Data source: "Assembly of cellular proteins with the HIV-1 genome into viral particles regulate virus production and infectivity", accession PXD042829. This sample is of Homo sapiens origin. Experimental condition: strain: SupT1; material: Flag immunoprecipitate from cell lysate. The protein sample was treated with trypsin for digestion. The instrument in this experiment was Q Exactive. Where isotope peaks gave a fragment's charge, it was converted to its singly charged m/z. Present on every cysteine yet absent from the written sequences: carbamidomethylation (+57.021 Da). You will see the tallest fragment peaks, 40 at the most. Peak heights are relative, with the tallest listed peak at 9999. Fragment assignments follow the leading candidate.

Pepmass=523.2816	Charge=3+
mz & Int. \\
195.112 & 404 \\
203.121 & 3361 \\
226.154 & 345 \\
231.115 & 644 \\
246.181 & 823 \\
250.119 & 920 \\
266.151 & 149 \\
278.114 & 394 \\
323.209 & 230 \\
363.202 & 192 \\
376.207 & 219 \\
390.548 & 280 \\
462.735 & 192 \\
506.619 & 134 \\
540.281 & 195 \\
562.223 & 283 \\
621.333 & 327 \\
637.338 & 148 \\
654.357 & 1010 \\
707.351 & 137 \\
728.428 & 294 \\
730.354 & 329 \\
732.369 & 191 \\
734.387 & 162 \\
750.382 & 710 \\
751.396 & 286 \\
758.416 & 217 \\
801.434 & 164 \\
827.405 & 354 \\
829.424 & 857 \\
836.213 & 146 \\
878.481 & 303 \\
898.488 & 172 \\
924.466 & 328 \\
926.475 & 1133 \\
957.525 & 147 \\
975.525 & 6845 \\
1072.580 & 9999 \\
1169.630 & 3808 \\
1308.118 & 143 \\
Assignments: y2 +VK (246.181), y5 +NAW[+3.9949] (621.333), y6 +E (750.382), y7 +K (878.481), y8 +P (975.525), y9 +P (1072.580), y10 +P (1169.630), b2 +VM (231.115), y6-H2O (732.369), y8-H2O (957.525), b8-NH3 (801.434), a2 (203.121), internal PP (195.112), internal PK (226.154), internal PAP (266.151), internal PPK (323.209), internal PAPP (363.202), internal PKENA (540.281), internal PKENAW[+3.9949] (730.354)
Putative IDs: {"VMPAPPPKENAW[+3.9949]VK": "good"}
Chemical formula: C72H114N18O19S
Calculated mass: 1566.8228 Da
Precursor mass error: +0.1 ppm
Matched intensity: 79%
Backbone bonds with an ion: 8 of 13
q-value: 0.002
Protein: Eukaryotic translation initiation factor 4B (EIF4B, P23588)
Location: 473-486
Neutral mass: 1566.823 Da